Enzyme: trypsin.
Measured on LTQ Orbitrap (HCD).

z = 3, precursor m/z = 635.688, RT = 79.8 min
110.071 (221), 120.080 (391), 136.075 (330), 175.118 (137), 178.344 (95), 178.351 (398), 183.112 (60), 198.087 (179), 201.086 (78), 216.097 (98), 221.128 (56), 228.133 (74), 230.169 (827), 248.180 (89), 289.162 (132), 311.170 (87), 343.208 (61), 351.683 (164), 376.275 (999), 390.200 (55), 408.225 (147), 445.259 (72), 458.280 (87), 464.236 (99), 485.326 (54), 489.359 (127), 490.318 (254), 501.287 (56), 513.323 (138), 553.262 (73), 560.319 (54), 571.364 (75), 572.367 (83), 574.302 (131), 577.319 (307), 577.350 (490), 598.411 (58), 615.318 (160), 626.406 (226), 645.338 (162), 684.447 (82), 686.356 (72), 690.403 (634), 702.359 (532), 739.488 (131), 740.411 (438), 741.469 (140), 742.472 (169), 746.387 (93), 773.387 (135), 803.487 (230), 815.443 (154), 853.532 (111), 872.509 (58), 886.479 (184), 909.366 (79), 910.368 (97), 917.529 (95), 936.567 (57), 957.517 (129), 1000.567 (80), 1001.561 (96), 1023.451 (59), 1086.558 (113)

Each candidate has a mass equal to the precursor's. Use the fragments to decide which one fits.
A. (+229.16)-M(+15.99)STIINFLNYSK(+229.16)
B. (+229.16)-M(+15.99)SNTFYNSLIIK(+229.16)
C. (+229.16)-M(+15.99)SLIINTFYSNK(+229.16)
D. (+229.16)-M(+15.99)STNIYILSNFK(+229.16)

(+229.16)-M(+15.99)SLIINTFYSNK(+229.16), candidate C. Series b and y, matched ions: 4 for A, 3 for B, 9 for C and 2 for D.

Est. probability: 0.99
Fragment annotation:
mz,ion
376.275,y1
490.318,y2
577.350,y3
740.411,y4
464.236,b2
577.319,b3
690.403,b4
803.487,b5
917.529,b6
560.319,y3-NH3
513.323,b3-CH4SO
626.406,b4-CH4SO
739.488,b5-CH4SO
853.532,b6-CH4SO
1000.567,b7-H2O
120.080,immonium F
136.075,immonium Y
230.169,whole tag